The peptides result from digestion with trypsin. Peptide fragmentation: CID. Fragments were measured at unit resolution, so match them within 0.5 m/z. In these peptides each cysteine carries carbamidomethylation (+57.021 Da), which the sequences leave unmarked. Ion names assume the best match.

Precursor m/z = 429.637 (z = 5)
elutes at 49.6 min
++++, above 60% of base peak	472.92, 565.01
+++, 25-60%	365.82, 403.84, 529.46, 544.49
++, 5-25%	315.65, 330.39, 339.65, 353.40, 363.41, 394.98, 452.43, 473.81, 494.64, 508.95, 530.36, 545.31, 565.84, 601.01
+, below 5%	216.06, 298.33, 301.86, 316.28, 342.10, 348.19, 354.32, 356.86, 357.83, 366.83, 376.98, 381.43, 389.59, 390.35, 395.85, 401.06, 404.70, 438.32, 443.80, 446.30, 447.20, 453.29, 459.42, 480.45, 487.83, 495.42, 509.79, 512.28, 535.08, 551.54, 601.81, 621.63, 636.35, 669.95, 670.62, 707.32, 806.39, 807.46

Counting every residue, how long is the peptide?
It contains 20 residues.

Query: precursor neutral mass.
2143.149 Da = 5 × (m/z − 1.00728).

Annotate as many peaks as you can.
446.30 (y(4)), 301.86 (y(5)^2 +R), 365.82 (y(6)^2 +Q), 472.92 (y(8)^2 +VD), 529.46 (y(9)^2 +I), 565.01 (y(10)^2 +A), 806.39 (b(8)), 403.84 (b(8)^2), 452.43 (b(9)^2 +P), 508.95 (b(10)^2 +L), 544.49 (b(11)^2 +A), 601.01 (b(12)^2 +I), 807.46 (b(8) M+1)

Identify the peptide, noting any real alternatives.
VAAGHELQPLAIVDQRPSSR (near certain)

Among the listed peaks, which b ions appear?
b8, b9, b10, b11 and b12.